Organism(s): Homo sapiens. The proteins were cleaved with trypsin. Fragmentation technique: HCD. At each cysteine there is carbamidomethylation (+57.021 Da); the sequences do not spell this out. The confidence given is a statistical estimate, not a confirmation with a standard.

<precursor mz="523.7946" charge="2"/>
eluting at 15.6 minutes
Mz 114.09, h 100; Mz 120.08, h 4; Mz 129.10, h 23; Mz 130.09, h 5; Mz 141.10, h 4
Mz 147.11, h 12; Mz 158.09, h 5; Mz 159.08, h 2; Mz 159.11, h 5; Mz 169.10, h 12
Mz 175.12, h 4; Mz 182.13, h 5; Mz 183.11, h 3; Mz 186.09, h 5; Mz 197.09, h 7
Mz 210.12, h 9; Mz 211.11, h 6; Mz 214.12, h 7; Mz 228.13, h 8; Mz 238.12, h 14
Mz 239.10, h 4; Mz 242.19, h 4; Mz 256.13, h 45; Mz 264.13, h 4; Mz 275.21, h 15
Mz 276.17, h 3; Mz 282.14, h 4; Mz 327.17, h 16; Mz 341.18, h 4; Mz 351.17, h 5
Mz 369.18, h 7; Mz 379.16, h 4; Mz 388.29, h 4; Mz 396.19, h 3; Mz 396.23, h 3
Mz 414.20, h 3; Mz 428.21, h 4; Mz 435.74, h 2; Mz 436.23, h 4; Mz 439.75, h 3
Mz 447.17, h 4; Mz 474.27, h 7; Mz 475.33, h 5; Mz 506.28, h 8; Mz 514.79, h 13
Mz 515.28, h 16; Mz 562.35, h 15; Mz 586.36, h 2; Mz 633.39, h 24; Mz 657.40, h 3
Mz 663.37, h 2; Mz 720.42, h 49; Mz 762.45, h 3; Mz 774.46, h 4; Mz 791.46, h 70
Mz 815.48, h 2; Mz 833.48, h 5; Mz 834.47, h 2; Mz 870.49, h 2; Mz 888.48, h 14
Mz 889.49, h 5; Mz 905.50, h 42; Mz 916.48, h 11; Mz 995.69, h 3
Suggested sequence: [+42.0106]-VNASASSLKK [confident, 99%]
Elemental formula: C44H79N13O16 | Explained intensity: 74% | Residues the ladder does not order: none
Assignments:
- 147.11: y1 +K
- 275.21: y2 +K
- 388.29: y3 +L
- 562.35: y5 +SS
- 633.39: y6 +A
- 720.42: y7 +S
- 791.46: y8 +A
- 396.23: y8^2
- 905.50: y9 +N
- 256.13: b2 +[+42.0106]-VN
- 327.17: b3 +A
- 414.20: b4 +S
- 129.10: y1-H2O
- 130.09: y1-NH3
- 888.48: y9-NH3
- 238.12: b2-H2O
- 239.10: b2-NH3
- 396.19: b4-H2O
- 114.09: a1
- 228.13: a2
- 514.79: precursor-H2O^2
- 515.28: precursor-NH3^2
- 158.09: int(NA-CO)
- 159.08: int(AS)
- 186.09: int(NA)
- 242.19: int(LK)